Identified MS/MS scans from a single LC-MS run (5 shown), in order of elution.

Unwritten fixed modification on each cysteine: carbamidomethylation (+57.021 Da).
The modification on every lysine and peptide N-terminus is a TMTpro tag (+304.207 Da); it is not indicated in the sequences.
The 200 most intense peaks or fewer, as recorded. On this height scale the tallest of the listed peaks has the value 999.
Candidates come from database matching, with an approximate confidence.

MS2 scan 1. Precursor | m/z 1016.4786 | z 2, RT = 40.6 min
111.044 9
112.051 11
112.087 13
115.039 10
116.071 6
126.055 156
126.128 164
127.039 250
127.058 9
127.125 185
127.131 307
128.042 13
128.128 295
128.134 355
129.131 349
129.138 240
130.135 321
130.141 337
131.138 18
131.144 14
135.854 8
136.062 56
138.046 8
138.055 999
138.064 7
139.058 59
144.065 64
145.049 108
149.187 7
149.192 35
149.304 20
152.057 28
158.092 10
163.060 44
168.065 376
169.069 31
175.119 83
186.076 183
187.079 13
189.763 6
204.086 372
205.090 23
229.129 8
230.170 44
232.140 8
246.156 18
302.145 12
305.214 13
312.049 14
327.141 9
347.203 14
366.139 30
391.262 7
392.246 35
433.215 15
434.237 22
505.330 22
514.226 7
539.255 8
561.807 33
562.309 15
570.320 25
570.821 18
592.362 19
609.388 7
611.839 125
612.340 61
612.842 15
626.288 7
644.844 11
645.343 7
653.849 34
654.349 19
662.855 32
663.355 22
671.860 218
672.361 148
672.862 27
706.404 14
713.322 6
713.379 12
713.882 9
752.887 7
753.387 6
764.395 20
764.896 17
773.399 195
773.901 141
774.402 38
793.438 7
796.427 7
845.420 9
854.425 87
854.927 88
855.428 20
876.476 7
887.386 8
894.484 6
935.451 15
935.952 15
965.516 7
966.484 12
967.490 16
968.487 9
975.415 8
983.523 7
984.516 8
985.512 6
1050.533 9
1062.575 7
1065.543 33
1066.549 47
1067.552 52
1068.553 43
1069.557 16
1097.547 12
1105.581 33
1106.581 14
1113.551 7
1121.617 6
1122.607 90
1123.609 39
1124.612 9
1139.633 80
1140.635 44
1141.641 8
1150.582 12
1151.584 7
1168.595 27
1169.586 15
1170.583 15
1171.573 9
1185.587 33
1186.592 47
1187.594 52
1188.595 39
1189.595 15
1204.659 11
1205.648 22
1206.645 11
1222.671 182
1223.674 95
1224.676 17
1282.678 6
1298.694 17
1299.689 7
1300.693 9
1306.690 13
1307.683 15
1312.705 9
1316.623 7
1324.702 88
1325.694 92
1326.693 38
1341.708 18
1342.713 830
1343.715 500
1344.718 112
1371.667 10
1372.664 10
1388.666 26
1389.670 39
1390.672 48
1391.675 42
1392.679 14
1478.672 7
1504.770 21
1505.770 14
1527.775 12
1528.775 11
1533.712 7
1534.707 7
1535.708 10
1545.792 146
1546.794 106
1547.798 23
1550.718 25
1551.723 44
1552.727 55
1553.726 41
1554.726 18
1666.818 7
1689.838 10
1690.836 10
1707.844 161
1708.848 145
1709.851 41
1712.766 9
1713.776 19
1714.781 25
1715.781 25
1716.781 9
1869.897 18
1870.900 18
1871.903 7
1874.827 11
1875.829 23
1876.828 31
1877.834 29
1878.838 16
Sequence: SLSN(HexNAc2Hex3)STAR, probability 90%
Matched peaks:
* 138.06 = ox HexNAc fragment
* 1342.71 = Y1
* 1343.72 = Y1 M+1
* 168.07 = ox HexNAc-2H2O
* 204.09 = ox HexNAc
* 128.13 = reporter
* 129.13 = reporter
* 130.14 = reporter
* 130.14 = reporter
* 127.13 = reporter
* 128.13 = reporter
* 129.14 = reporter
* 671.86 = Y1²⁺
* 773.40 = Y2²⁺
* 127.13 = reporter
* 186.08 = ox HexNAc-H2O
* 126.13 = reporter
* 1707.84 = Y3
* 672.36 = Y1²⁺ M+1
* 1545.79 = Y2
* 1708.85 = Y3 M+1
* 773.90 = Y2²⁺ M+1
* 1344.72 = Y1 M+2
* 1546.79 = Y2 M+1
* 854.93 = Y3²⁺ M+1
* 854.43 = Y3²⁺
* 175.12 = y(1)
* 1139.63 = Y0
* 144.07 = ox HexNAc fragment
* 139.06 = ox HexNAc fragment M+1
* 1140.64 = Y0 M+1
* 1709.85 = Y3 M+2
* 774.40 = Y2²⁺ M+2
* 392.25 = b(1)
* 169.07 = ox HexNAc-2H2O M+1
* 366.14 = ox HexHexNAc
* 672.86 = Y1²⁺ M+2
* 570.32 = Y0²⁺
* 205.09 = ox HexNAc M+1
* 1547.80 = Y2 M+2
* 505.33 = b(2)
* 434.24 = y(4)
* 855.43 = Y3²⁺ M+2
* 592.36 = b(3)
* 570.82 = Y0²⁺ M+1
* 1870.90 = Y4 M+1
* 246.16 = y(2)
* 131.14 = reporter
* 1869.90 = Y4
* 935.45 = Y4²⁺
* 935.95 = Y4²⁺ M+1
* 131.14 = reporter
* 347.20 = y(3)
* 706.40 = b(4)
* 112.09 = R-NH3 immonium
* 305.21 = intact tag
* 187.08 = ox HexNAc-H2O M+1
* 1141.64 = Y0 M+2
* 1871.90 = Y4 M+2

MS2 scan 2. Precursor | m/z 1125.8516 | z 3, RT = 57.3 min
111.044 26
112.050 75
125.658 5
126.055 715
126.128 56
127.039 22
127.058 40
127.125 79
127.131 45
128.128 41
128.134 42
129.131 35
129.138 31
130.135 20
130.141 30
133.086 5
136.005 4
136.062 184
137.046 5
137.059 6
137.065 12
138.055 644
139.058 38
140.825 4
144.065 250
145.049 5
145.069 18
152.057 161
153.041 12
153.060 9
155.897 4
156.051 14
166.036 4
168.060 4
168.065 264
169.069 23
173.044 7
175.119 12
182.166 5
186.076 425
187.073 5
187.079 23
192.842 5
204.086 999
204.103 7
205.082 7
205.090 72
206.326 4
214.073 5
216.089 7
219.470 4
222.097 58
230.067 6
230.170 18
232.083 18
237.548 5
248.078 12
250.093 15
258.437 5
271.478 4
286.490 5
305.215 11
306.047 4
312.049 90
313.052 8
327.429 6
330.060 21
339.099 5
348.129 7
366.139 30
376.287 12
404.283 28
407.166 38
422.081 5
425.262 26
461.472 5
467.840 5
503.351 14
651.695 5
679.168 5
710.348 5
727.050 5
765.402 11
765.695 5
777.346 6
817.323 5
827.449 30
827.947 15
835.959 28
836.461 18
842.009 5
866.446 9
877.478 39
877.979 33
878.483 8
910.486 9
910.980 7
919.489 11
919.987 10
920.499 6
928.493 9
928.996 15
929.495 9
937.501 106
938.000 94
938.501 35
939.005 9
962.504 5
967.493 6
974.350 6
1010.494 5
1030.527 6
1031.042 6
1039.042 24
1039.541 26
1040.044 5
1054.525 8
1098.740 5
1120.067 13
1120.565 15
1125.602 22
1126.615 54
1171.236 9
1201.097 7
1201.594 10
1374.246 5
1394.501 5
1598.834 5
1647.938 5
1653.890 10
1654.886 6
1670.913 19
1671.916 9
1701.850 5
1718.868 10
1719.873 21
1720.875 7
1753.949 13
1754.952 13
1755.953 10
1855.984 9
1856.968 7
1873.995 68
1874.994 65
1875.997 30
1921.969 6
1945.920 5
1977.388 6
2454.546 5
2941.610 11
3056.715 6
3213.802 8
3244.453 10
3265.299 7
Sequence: VVN(HexNAc6Hex3)STTGPGEHLR, probability 90%
Matched peaks:
* 204.09 = ox HexNAc
* 138.06 = ox HexNAc fragment
* 186.08 = ox HexNAc-H2O
* 168.07 = ox HexNAc-2H2O
* 144.07 = ox HexNAc fragment
* 937.50 = Y1²⁺
* 938.00 = Y1²⁺ M+1
* 127.13 = reporter
* 205.09 = ox HexNAc M+1
* 1874.00 = Y1
* 1874.99 = Y1 M+1
* 126.13 = reporter
* 127.13 = reporter
* 128.13 = reporter
* 128.13 = reporter
* 139.06 = ox HexNAc fragment M+1
* 129.13 = reporter
* 938.50 = Y1²⁺ M+2
* 129.14 = reporter
* 366.14 = ox HexHexNAc
* 1876.00 = Y1 M+2
* 130.14 = reporter
* 835.96 = Y0²⁺
* 404.28 = b(1)
* 425.26 = y(3)
* 1039.54 = Y2²⁺ M+1
* 1039.04 = Y2²⁺
* 169.07 = ox HexNAc-2H2O M+1
* 187.08 = ox HexNAc-H2O M+1
* 130.14 = reporter
* 1670.91 = Y0
* 145.07 = ox HexNAc fragment M+1
* 836.46 = Y0²⁺ M+1
* 1120.57 = Y3²⁺ M+1
* 503.35 = b(2)
* 1120.07 = Y3²⁺
* 175.12 = y(1)
* 376.29 = a(1)
* 305.22 = intact tag
* 765.40 = y(7)
* 939.01 = Y1²⁺ M+3
* 1671.92 = Y0 M+1
* 1040.04 = Y2²⁺ M+2
* 187.07 = GE internal

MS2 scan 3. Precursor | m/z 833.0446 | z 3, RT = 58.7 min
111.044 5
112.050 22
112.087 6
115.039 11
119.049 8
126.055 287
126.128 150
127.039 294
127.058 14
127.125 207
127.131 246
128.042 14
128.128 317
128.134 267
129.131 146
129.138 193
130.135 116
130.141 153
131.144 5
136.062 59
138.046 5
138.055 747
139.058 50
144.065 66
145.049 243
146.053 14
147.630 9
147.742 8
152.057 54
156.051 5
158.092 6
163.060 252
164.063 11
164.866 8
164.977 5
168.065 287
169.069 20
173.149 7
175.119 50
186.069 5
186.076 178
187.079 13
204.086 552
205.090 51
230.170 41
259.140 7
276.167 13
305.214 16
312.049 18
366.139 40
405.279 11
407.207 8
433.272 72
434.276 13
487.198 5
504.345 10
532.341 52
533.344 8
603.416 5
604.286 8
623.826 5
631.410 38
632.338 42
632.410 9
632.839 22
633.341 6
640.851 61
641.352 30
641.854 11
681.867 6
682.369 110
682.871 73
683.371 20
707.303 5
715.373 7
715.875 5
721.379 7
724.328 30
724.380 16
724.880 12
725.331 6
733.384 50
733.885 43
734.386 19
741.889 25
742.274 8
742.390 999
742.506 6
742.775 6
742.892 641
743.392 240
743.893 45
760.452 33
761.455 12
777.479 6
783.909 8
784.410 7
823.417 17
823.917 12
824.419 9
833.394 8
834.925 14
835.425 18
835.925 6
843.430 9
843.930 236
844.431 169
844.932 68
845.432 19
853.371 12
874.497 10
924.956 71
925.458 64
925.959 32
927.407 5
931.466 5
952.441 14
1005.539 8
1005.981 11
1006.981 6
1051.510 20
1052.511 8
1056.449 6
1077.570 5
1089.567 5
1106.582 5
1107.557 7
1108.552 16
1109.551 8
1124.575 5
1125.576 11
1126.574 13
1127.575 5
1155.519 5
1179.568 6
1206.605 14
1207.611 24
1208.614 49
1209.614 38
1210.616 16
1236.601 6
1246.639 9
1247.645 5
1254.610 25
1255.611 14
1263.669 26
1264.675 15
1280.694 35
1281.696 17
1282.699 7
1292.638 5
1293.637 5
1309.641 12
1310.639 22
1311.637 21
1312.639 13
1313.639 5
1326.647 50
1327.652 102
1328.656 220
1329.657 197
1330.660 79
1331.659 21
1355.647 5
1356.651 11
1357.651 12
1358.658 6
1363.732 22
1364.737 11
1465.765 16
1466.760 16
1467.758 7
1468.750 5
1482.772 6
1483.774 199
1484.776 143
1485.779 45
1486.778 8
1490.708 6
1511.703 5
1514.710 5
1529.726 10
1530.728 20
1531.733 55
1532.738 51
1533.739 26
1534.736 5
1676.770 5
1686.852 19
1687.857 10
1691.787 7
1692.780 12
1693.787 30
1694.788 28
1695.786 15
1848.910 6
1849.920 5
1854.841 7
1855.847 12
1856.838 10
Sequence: QVVEN(HexNAc2Hex5)MTR, probability 90%
Matched peaks:
* 742.39 = Y1²⁺
* 138.06 = ox HexNAc fragment
* 742.89 = Y1²⁺ M+1
* 204.09 = ox HexNAc
* 128.13 = reporter
* 168.07 = ox HexNAc-2H2O
* 128.13 = reporter
* 127.13 = reporter
* 743.39 = Y1²⁺ M+2
* 843.93 = Y2²⁺
* 127.13 = reporter
* 1483.77 = Y1
* 129.14 = reporter
* 186.08 = ox HexNAc-H2O
* 844.43 = Y2²⁺ M+1
* 130.14 = reporter
* 126.13 = reporter
* 129.13 = reporter
* 1484.78 = Y1 M+1
* 130.14 = reporter
* 433.27 = b(1)
* 924.96 = Y3²⁺
* 844.93 = Y2²⁺ M+2
* 144.07 = ox HexNAc fragment
* 925.46 = Y3²⁺ M+1
* 640.85 = Y0²⁺
* 532.34 = b(2)
* 205.09 = ox HexNAc M+1
* 175.12 = y(1)
* 139.06 = ox HexNAc fragment M+1
* 743.89 = Y1²⁺ M+3
* 1485.78 = Y1 M+2
* 366.14 = ox HexHexNAc
* 631.41 = b(3)
* 1280.69 = Y0
* 760.45 = b(4)
* 925.96 = Y3²⁺ M+2
* 641.35 = Y0²⁺ M+1
* 169.07 = ox HexNAc-2H2O M+1
* 1686.85 = Y2
* 845.43 = Y2²⁺ M+3
* 1281.70 = Y0 M+1
* 305.21 = intact tag
* 276.17 = y(2)
* 187.08 = ox HexNAc-H2O M+1
* 434.28 = b(1) M+1
* 761.46 = b(4) M+1
* 641.85 = Y0²⁺ M+2
* 405.28 = a(1)
* 1005.98 = Y4²⁺
* 1687.86 = Y2 M+1
* 504.35 = a(2)
* 874.50 = b(5)
* 632.41 = b(3) M+1
* 1486.78 = Y1 M+3
* 533.34 = b(2) M+1
* 1282.70 = Y0 M+2
* 112.09 = R-NH3 immonium
* 131.14 = reporter

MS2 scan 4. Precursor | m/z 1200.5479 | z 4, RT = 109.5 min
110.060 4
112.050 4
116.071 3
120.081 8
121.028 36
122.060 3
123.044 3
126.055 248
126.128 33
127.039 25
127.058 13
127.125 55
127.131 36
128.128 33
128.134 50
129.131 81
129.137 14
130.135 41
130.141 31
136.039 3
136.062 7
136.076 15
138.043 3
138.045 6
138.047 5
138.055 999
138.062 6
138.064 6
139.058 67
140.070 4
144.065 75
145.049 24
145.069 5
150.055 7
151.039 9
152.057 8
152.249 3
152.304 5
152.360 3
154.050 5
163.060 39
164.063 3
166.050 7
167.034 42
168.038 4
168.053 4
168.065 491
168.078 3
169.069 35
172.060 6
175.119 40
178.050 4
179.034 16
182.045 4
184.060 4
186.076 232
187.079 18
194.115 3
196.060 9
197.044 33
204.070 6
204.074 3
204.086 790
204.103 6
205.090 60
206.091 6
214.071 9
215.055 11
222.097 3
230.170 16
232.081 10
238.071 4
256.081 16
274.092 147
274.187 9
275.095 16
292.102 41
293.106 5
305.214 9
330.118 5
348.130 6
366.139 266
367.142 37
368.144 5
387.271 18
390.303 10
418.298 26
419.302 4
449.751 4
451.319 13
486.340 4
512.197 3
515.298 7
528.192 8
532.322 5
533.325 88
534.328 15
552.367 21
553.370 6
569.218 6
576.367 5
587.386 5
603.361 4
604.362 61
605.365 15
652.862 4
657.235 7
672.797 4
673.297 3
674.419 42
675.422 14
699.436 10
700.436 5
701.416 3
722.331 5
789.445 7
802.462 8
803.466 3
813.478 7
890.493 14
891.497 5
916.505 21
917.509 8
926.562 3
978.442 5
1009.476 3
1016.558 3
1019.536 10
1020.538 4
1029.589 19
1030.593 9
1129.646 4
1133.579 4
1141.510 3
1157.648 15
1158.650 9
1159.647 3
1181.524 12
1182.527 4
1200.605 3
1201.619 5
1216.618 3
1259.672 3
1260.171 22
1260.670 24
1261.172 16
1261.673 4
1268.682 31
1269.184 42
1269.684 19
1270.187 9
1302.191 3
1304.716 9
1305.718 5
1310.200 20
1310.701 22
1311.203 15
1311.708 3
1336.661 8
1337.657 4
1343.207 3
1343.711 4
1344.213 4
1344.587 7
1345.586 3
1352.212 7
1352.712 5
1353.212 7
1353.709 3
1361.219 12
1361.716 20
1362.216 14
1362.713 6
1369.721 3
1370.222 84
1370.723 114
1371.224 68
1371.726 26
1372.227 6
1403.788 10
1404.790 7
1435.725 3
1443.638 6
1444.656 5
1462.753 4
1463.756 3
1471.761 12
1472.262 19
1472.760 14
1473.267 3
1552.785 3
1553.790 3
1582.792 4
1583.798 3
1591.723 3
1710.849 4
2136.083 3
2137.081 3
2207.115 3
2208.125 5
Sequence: LDAPTNLQFVNETDSTVLVR, glycosylated (about 2263 Da of glycan, composition uncertain), probability 90%
Matched peaks:
* 138.06 = ox HexNAc fragment
* 204.09 = ox HexNAc
* 168.07 = ox HexNAc-2H2O
* 366.14 = ox HexHexNAc
* 186.08 = ox HexNAc-H2O
* 274.09 = ox NeuAc-H2O
* 1370.72 = Y1²⁺ M+1
* 533.33 = b(2)
* 1370.22 = Y1²⁺
* 129.13 = reporter
* 144.07 = ox HexNAc fragment
* 1371.22 = Y1²⁺ M+2
* 139.06 = ox HexNAc fragment M+1
* 604.36 = b(3)
* 205.09 = ox HexNAc M+1
* 127.13 = reporter
* 128.13 = reporter
* 1269.18 = Y0²⁺ M+1
* 674.42 = y(6)
* 292.10 = ox NeuAc
* 130.14 = reporter
* 175.12 = y(1)
* 367.14 = ox HexHexNAc M+1
* 127.13 = reporter
* 169.07 = ox HexNAc-2H2O M+1
* 126.13 = reporter
* 128.13 = reporter
* 1268.68 = Y0²⁺
* 130.14 = reporter
* 418.30 = b(1)
* 1371.73 = Y1²⁺ M+3
* 916.51 = b(6)
* 1472.26 = Y2²⁺ M+1
* 1029.59 = b(7)
* 1269.68 = Y0²⁺ M+2
* 187.08 = ox HexNAc-H2O M+1
* 387.27 = y(3)
* 275.10 = ox NeuAc-H2O M+1
* 605.37 = b(3) M+1
* 1157.65 = b(8)
* 534.33 = b(2) M+1
* 129.14 = reporter
* 675.42 = y(6) M+1
* 890.49 = y(8)
* 1472.76 = Y2²⁺ M+2
* 1471.76 = Y2²⁺
* 1403.79 = b(10)
* 1270.19 = Y0²⁺ M+3
* 1030.59 = b(7) M+1
* 305.21 = intact tag
* 1158.65 = b(8) M+1
* 917.51 = b(6) M+1
* 1404.79 = b(10) M+1
* 206.09 = ox HexNAc M+2
* 368.14 = ox HexHexNAc M+2
* 891.50 = y(8) M+1
* 293.11 = ox NeuAc M+1
* 145.07 = ox HexNAc fragment M+1
* 1129.65 = a(8)
* 419.30 = b(1) M+1
* 1159.65 = b(8) M+2
* 1473.27 = Y2²⁺ M+3

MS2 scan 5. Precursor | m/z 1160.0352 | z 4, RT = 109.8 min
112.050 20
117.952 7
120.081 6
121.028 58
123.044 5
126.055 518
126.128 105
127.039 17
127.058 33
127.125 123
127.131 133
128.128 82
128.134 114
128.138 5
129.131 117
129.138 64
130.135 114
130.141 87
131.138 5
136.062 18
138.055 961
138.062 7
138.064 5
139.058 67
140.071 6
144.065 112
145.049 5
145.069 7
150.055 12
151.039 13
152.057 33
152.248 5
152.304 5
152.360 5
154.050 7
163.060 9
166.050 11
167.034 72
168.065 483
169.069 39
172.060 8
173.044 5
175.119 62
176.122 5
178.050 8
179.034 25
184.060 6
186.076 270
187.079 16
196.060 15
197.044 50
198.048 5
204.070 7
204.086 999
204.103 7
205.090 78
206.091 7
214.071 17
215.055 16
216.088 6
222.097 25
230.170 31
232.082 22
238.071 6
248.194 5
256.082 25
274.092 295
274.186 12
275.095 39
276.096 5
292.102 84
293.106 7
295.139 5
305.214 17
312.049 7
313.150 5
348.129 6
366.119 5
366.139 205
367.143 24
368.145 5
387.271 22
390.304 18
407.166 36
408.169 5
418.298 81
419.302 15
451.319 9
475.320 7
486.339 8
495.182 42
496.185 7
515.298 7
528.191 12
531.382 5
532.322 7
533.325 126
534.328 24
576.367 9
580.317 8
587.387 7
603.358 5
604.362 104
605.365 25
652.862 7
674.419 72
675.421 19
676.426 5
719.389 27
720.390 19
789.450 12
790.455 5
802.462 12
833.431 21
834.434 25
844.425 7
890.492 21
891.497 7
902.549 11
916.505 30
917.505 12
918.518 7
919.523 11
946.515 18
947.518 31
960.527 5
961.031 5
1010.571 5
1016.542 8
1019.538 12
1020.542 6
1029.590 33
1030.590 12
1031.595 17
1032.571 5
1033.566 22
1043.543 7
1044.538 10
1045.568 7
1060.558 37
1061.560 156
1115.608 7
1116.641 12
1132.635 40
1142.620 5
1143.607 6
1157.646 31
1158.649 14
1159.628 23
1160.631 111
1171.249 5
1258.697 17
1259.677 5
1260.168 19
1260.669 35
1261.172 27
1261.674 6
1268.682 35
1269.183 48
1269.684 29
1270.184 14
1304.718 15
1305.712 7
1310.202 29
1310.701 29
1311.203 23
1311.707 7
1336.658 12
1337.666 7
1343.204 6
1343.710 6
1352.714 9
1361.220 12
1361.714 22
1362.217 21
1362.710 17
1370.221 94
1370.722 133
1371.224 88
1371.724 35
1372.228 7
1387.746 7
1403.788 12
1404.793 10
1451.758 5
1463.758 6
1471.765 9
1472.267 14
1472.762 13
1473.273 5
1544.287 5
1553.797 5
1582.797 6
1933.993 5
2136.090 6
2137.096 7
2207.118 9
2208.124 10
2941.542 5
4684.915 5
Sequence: LDAPTNLQFVNETDSTVLVR carrying about 2101 Da of N-glycan of unsettled composition, probability 90%
Matched peaks:
* 204.09 = ox HexNAc
* 138.06 = ox HexNAc fragment
* 168.07 = ox HexNAc-2H2O
* 274.09 = ox NeuAc-H2O
* 186.08 = ox HexNAc-H2O
* 366.14 = ox HexHexNAc
* 1370.72 = Y1²⁺ M+1
* 127.13 = reporter
* 533.33 = b(2)
* 127.13 = reporter
* 129.13 = reporter
* 130.14 = reporter
* 128.13 = reporter
* 144.07 = ox HexNAc fragment
* 126.13 = reporter
* 604.36 = b(3)
* 1370.22 = Y1²⁺
* 1371.22 = Y1²⁺ M+2
* 130.14 = reporter
* 292.10 = ox NeuAc
* 128.13 = reporter
* 418.30 = b(1)
* 205.09 = ox HexNAc M+1
* 674.42 = y(6)
* 139.06 = ox HexNAc fragment M+1
* 129.14 = reporter
* 175.12 = y(1)
* 1269.18 = Y0²⁺ M+1
* 275.10 = ox NeuAc-H2O M+1
* 169.07 = ox HexNAc-2H2O M+1
* 1371.72 = Y1²⁺ M+3
* 1268.68 = Y0²⁺
* 1029.59 = b(7)
* 1157.65 = b(8)
* 916.51 = b(6)
* 1269.68 = Y0²⁺ M+2
* 605.37 = b(3) M+1
* 367.14 = ox HexHexNAc M+1
* 534.33 = b(2) M+1
* 387.27 = y(3)
* 890.49 = y(8)
* 675.42 = y(6) M+1
* 390.30 = a(1)
* 305.21 = intact tag
* 187.08 = ox HexNAc-H2O M+1
* 419.30 = b(1) M+1
* 1304.72 = b(9)
* 1270.18 = Y0²⁺ M+3
* 1158.65 = b(8) M+1
* 1403.79 = b(10)
* 917.51 = b(6) M+1
* 528.19 = ox Hex2HexNAc
* 274.19 = y(2)
* 1030.59 = b(7) M+1
* 1019.54 = y(9)
* 802.46 = b(5)
* 789.45 = y(7)
* 1404.79 = b(10) M+1
* 891.50 = y(8) M+1
* 206.09 = ox HexNAc M+2
* 293.11 = ox NeuAc M+1
* 1305.71 = b(9) M+1
* 145.07 = ox HexNAc fragment M+1
* 1020.54 = y(9) M+1
* 368.15 = ox HexHexNAc M+2
* 295.14 = PTN-H2O internal
* 676.43 = y(6) M+2
* 176.12 = y(1) M+1
* 276.10 = ox NeuAc-H2O M+2
* 790.46 = y(7) M+1
* 313.15 = PTN internal
* 131.14 = reporter
* 128.14 = reporter

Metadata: The sample under study is from Homo sapiens. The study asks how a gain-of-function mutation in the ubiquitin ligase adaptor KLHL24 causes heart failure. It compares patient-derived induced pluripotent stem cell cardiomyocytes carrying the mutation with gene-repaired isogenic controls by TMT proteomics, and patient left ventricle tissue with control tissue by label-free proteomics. Enzyme used for proteolysis: trypsin. Acquired on Orbitrap Exploris 480 with HCD.